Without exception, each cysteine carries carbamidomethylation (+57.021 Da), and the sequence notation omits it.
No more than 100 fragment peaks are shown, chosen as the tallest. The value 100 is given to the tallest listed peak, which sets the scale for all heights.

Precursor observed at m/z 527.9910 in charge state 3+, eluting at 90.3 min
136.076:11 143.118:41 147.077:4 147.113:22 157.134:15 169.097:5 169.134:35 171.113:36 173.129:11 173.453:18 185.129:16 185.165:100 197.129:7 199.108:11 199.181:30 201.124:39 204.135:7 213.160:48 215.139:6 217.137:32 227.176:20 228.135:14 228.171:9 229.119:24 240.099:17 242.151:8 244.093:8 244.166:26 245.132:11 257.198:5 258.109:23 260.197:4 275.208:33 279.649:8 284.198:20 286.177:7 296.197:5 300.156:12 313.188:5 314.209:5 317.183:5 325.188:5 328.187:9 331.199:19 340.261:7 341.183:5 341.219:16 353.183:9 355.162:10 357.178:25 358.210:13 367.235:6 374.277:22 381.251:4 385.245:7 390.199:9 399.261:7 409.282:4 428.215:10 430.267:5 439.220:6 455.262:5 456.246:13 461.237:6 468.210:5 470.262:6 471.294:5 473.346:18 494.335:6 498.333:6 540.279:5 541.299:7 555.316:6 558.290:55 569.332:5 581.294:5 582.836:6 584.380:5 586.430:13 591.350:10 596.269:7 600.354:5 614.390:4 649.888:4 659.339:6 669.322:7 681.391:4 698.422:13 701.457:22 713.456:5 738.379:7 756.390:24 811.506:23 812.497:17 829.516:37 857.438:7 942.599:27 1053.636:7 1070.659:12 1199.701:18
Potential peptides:
1. VLAVEQIQDIVVKK [99%]
Precursor mass error: +0.6 ppm
Share of listed intensity explained: 38%
Protein: Anaerobic ribonucleoside-triphosphate reductase (nrdD, D5RA83)
Residues: 53-66
Organism: Fusobacterium nucleatum
Order taken from the database: V1-L2
Identified fragments: 147.11 (y1); 275.21 (y2); 374.28 (y3); 473.35 (y4); 586.43 (y5); 701.46 (y6); 829.52 (y7); 942.60 (y8); 1070.66 (y9); 1199.70 (y10); 600.35 (y10^2); 649.89 (y11^2); 213.16 (b2); 284.20 (b3); 257.20 (y2-H2O); 811.51 (y7-H2O); 812.50 (y7-NH3); 1053.64 (y9-NH3); 591.35 (y10-H2O^2); 185.17 (a2); 300.16 (internal AVE); 328.19 (internal DIV); 357.18 (internal VEQ); 428.22 (internal AVEQ); 456.25 (internal QDIV); 470.26 (internal VEQI)
Probably mixed in: LMLNLINPK, 2+, precursor 528.32. Ions: 244.17 (y2); 245.13 (b2); 358.21 (y3); 471.29 (y4); 584.38 (y5); 698.42 (y6)

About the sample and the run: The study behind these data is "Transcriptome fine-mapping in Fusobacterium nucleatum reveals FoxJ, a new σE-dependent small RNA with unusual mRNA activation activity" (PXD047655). The sample originates from Fusobacterium nucleatum subsp. nucleatum ATCC 23726. Conditions of this sample: strain: ATCC 23726; material: cells; genome: NZ_CP028109.1. Proteins were subjected to digestion with trypsin. Acquisition details: instrument Orbitrap Fusion, fragmentation HCD.